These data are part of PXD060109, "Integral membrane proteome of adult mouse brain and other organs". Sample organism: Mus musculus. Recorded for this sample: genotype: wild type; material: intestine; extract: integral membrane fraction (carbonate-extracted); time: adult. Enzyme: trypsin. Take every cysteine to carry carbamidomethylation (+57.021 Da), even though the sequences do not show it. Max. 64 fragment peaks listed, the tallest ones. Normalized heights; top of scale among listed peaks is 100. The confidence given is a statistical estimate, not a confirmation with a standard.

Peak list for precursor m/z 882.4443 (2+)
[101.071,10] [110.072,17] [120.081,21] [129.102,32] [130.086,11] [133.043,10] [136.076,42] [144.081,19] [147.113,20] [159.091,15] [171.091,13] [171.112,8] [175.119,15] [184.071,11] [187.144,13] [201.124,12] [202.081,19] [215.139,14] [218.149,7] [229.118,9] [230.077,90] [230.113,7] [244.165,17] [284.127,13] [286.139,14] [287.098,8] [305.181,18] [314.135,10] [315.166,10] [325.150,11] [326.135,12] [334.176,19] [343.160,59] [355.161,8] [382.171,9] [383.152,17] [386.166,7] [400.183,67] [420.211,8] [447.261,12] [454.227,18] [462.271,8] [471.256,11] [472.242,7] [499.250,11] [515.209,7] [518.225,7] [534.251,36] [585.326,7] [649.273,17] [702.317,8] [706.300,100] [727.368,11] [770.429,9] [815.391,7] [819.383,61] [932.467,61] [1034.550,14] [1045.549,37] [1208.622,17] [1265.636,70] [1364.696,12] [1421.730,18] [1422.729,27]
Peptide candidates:
1. NDLGVGYLLLGDNDSAK (very strong)
PTMs: none
Calculated monoisotopic mass: 1762.8737 Da
Precursor mass error: +0.2 ppm
Matched intensity: 76%
Backbone bonds with an ion: 15 of 16
Organism: Mus musculus
Measured neutral mass: 1762.874 Da
Marked peaks:
- 129.102: y1-H2O
- 130.086: y1-NH3
- 136.076: imm. Y
- 147.113: y1
- 171.112: internal-LG
- 201.124: y2-NH3
- 202.081: a2
- 218.149: y2
- 229.118: internal-DL
- 230.077: b2
- 286.139: internal-DLG
- 287.098: internal-GDN
- 305.181: y3
- 315.166: a3
- 325.150: b3-H2O
- 326.135: b3-NH3
- 334.176: internal-GYL
- 343.160: b3
- 382.171: b4-H2O
- 383.152: b4-NH3
- 400.183: b4
- 420.211: y4
- 447.261: internal-GYLL
- 471.256: a5
- 499.250: b5
- 534.251: y5
- 649.273: y6
- 706.300: y7
- 815.391: b8-NH3
- 819.383: y8
- 932.467: y9
- 1045.549: y10
- 1208.622: y11
- 1265.636: y12
- 1364.696: y13
- 1421.730: y14
- 1422.729: y14 isotope